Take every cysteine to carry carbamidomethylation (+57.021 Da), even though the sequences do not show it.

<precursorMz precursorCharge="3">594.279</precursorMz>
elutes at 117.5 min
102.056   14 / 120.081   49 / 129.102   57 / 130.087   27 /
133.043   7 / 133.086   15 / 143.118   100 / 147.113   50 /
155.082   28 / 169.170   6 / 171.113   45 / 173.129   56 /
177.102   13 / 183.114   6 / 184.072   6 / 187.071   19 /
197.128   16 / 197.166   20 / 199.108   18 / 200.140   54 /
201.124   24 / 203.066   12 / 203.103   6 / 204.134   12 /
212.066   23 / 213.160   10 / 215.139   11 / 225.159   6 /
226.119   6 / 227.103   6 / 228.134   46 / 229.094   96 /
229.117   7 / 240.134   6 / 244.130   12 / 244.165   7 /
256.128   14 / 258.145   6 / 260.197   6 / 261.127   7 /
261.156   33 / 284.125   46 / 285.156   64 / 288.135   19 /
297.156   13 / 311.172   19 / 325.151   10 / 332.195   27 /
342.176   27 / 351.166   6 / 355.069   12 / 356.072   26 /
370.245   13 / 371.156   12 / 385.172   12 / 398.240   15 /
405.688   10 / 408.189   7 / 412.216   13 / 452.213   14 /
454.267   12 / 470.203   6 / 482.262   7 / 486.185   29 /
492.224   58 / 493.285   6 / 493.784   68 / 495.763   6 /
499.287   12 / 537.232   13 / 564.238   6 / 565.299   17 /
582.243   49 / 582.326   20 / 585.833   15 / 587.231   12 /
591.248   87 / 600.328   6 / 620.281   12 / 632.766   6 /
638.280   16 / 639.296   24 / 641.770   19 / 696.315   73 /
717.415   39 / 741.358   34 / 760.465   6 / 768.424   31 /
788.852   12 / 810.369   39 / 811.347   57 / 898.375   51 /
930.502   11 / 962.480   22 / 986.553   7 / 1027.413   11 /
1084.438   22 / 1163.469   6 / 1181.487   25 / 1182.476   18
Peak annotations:
y1 147.11
y2 261.16
y3 332.20
y4 492.22
y5 639.30
y6 696.32
y7 811.35
y8 898.38
y9 1027.41
y10 1084.44
y11 1181.49
y11++ 591.25
y12++ 641.77
b2 171.11
b3 285.16
b4 398.24
b5 499.29
y1-H2O 129.10
y1-NH3 130.09
y2-NH3 244.13
y11-H2O 1163.47
y11-H2O++ 582.24
y12-H2O++ 632.77
b5-NH3 482.26
b6-H2O 582.33
a2 143.12
a4 370.25
PG internal 155.08
GE internal 187.07
LT-H2O internal 197.13
TP internal 199.11
LN-CO internal 200.14
SD internal 203.07
TT internal 203.10
LT internal 215.14
LN internal 228.13
TPG internal 256.13
PGE internal 284.13
PGES internal 371.16
TPGE internal 385.17
PGESD internal 486.19
immonium E 102.06
immonium F 120.08
immonium C(cam) 133.04
Best match: GLNLTTPGESDGFCANK
Reliability: 0.99
Modified residues: only the fixed ones | Formula: C74H117N21O28S | Theoretical neutral mass: 1779.8098 Da | Share of listed intensity explained: 59% | Backbone bonds with an ion: 15 of 16 | Source protein: Coronin-7 (CORO7, P57737) | Protein positions: 492-508 | Protein's organism: Homo sapiens | Order taken from the database: G1-L2

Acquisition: The sample was taken from Homo sapiens. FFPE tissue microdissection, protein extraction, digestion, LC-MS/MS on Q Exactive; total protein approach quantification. Experimental condition: material: colorectal tissue, microdissected cells (FFPE); clinical group: adenoma. Enzymatic digestion was performed using trypsin. How were the ions fragmented? By HCD.